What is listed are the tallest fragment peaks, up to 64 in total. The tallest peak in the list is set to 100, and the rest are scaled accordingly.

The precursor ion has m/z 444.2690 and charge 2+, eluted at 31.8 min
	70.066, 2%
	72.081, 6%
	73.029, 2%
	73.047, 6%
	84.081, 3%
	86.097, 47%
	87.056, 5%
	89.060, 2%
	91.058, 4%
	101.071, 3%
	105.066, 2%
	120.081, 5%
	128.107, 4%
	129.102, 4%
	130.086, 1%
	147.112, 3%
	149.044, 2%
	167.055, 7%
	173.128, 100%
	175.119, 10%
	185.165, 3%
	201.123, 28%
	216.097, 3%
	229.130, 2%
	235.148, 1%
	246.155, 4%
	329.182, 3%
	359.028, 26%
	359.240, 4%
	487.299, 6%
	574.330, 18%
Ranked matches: {"SILSQLAR": "high"}
Modified residues: none
Elemental formula: C38H70N12O12
Calculated monoisotopic mass: 886.5236 Da
Precursor mass error: -0.2 ppm
Neutral mass: 886.523 Da
Stretches of unproven order: S1-I2
Marked peaks:
175.119 → y1+
246.155 → y2+
359.240 → y3+
487.299 → y4+
574.330 → y5+
201.123 → b2+
229.130 → y2-NH3+
173.128 → a2+
216.097 → SQ internal
329.182 → LSQ internal
86.097 → immonium L/I
101.071 → immonium Q

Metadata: The digestion used trypsin. MS instrument: Q Exactive.